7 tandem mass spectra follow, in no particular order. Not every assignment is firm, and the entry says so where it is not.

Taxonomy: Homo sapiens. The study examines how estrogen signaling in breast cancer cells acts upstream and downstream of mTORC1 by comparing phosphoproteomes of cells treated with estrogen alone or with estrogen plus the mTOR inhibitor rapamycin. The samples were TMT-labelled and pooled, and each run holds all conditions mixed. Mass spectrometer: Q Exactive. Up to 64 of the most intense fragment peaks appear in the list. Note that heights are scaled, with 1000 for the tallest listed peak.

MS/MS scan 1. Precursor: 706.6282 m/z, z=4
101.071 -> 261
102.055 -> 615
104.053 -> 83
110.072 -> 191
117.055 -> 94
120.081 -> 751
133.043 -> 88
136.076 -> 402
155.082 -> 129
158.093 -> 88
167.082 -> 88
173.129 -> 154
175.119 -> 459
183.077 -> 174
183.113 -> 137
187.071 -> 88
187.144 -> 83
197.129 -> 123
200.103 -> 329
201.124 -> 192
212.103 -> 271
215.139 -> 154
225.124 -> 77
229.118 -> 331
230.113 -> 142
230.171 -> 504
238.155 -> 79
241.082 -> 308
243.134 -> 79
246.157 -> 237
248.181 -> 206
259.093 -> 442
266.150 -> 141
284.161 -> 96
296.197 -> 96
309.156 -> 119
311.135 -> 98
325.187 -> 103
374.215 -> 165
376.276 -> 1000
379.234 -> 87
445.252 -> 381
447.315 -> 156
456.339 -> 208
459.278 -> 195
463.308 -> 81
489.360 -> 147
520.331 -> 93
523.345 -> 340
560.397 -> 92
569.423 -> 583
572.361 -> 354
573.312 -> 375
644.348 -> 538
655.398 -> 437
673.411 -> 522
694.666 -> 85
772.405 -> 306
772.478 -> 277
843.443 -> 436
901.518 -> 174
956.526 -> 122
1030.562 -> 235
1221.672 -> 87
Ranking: no reliable match
Observed mass: 2822.484 Da

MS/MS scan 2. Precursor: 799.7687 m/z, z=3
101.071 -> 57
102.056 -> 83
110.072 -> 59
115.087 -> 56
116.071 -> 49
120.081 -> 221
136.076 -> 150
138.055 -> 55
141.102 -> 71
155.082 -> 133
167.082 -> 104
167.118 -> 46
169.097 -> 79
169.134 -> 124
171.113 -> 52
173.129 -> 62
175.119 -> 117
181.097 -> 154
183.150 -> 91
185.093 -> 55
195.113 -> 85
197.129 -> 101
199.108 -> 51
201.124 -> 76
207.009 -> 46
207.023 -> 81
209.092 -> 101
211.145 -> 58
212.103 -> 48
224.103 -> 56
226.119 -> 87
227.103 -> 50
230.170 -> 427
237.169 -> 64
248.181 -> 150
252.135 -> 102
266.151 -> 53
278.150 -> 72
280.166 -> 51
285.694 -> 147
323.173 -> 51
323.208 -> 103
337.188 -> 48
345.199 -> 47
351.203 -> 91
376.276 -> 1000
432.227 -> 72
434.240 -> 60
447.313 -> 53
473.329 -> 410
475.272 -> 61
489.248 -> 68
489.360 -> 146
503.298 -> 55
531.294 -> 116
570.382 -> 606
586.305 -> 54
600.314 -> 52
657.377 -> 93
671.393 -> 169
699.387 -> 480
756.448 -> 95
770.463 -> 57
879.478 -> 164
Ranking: no reliable match
Observed mass: 2396.284 Da

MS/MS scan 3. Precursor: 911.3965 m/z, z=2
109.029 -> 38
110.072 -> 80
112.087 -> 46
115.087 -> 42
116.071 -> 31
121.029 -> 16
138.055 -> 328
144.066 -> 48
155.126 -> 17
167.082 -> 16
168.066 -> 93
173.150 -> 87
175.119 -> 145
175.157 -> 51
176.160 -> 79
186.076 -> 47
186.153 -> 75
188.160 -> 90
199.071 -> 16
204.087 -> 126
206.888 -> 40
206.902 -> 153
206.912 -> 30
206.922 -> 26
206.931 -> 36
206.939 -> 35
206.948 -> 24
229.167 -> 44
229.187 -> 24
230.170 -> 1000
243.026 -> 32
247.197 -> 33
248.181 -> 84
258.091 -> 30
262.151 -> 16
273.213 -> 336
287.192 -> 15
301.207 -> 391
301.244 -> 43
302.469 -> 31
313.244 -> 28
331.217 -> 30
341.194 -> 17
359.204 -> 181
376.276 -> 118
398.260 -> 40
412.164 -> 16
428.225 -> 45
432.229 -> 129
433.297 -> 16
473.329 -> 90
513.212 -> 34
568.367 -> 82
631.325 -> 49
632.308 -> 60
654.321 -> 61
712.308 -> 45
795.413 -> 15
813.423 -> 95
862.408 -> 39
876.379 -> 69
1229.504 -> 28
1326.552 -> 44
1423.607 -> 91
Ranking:
* [TMT6plex]-APPGC[Carbamidomethyl]TPC[Carbamidomethyl]PES[Phospho]PSR - 99%
Modified residues: a TMT 6/10/11-plex tag on the N-terminus, carbamidomethylation on C5, carbamidomethylation on C8 and phosphorylation on S11
Share of listed intensity explained: 48%
Observed mass: 1820.778 Da
Order not shown by the fragments: P3-S11
What each peak is:
112.087	R-NH3 immonium
175.119	y1
230.170	whole tag
262.151	y2
273.213	a1
301.207	b1
341.194	y3-H2O
359.204	y3
398.260	b2
412.164	PPGC[Carbamidomethyl] internal
428.225	y4-H3PO4
513.212	PPGC[Carbamidomethyl]T internal
654.321	y6-H3PO4
712.308	y13-H3PO4^2
862.408	precursor-H3PO4^2
1229.504	y11-H3PO4
1326.552	y12-H3PO4
1423.607	y13-H3PO4

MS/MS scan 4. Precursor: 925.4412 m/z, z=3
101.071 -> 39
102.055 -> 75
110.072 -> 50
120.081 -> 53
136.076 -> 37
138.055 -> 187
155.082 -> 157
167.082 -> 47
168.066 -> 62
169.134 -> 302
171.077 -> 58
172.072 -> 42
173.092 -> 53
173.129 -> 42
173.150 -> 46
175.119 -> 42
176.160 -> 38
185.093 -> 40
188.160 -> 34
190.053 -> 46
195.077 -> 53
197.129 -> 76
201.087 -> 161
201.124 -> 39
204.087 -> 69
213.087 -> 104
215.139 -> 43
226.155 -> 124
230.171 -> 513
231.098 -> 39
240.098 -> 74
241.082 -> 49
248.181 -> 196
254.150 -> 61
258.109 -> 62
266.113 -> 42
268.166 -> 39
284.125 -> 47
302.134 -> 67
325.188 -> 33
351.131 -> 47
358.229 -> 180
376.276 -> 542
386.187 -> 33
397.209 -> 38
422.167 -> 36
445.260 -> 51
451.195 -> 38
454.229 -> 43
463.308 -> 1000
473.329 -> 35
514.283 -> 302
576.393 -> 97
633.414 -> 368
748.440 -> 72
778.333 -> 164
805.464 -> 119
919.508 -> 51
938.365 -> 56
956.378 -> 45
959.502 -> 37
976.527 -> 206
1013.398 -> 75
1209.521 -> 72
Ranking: no reliable match
Observed mass: 2773.302 Da

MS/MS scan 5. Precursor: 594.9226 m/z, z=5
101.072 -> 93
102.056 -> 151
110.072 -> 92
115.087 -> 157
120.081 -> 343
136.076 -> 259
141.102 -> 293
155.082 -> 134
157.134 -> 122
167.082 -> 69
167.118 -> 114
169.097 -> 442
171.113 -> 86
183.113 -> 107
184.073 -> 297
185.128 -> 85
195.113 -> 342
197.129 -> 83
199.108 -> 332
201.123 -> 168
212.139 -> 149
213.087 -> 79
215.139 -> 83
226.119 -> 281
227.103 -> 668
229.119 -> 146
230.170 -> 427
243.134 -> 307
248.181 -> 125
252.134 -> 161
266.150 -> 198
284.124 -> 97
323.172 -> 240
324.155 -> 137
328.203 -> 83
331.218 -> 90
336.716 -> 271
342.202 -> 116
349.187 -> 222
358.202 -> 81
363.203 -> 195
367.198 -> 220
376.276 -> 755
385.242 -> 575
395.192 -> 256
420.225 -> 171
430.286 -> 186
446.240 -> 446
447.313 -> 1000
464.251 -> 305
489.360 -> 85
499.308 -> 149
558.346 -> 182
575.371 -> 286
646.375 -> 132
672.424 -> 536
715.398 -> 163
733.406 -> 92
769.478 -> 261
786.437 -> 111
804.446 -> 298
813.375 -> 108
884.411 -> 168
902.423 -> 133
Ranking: unknown
Observed mass: 2969.577 Da

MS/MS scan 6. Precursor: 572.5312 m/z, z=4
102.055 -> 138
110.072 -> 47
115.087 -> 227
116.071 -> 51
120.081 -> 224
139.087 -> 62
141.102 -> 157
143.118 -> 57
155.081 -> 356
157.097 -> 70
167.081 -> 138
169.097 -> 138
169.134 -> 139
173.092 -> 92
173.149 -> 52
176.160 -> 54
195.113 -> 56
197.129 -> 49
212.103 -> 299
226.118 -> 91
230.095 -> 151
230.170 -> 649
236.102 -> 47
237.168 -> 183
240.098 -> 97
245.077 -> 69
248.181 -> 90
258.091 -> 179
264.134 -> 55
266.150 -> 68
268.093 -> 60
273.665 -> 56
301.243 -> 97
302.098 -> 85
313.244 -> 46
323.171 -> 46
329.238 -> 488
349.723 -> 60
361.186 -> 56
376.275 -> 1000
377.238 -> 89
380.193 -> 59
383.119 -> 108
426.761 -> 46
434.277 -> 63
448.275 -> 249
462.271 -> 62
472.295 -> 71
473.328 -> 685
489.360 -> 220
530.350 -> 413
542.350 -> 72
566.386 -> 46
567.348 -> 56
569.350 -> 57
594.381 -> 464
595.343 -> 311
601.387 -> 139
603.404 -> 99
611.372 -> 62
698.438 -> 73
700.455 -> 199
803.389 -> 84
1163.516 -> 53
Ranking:
* [TMT6plex]-FAFS[Phospho]SEDEGVGPGPAGPK[TMT6plex] - 55%
* [TMT6plex]-FAFSS[Phospho]EDEGVGPGPAGPK[TMT6plex] - 40%
The site of the modification is ambiguous.
Observed mass: 2286.096 Da
What each peak is for the first candidate:
102.055	E immonium
120.081	F immonium
212.103	GPG internal
226.118	GPA internal
230.170	whole tag
237.168	y2^2
302.098	DEG internal
323.171	PGPA internal
349.723	y5^2
376.275	y1
377.238	b1
380.193	PGPAG internal
426.761	y7^2
448.275	b2
473.328	y2
530.350	y3
567.348	a3
595.343	b3
601.387	y4
698.438	y5

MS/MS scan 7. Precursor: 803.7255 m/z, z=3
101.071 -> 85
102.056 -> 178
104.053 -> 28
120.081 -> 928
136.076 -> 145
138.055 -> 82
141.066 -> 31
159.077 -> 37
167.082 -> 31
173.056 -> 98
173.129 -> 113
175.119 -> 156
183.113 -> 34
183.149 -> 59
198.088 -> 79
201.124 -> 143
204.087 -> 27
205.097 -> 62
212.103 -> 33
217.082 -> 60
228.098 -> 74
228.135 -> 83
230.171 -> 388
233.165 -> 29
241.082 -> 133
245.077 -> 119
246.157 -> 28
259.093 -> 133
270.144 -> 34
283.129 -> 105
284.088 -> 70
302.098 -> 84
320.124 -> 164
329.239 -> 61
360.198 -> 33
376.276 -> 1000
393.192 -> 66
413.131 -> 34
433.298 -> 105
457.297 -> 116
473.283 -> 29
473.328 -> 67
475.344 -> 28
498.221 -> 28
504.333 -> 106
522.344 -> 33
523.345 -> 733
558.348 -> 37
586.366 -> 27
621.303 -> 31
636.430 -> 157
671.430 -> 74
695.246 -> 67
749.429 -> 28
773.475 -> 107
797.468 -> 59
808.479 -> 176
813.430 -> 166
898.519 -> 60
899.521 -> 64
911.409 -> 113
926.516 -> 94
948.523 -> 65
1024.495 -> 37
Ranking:
* [TMT6plex]-VQS[Phospho]TADIFGDEEGDLFK[TMT6plex] - 55%
* [TMT6plex]-VQST[Phospho]ADIFGDEEGDLFK[TMT6plex] - 40%
The site of the modification is ambiguous.
Observed mass: 2408.155 Da
What each peak is for the first candidate:
101.071	Q immonium
102.056	E immonium
120.081	F immonium
173.056	GD internal
205.097	FG internal
217.082	DE-CO internal
230.171	whole tag
241.082	EE-H2O internal
245.077	DE internal
259.093	EE internal
284.088	GDE-H2O internal
302.098	GDE internal
320.124	FGD internal
329.239	b1
376.276	y1
457.297	b2
523.345	y2
636.430	y3
808.479	y5
813.430	b6-H3PO4
911.409	b6
926.516	b7-H3PO4
1024.495	b7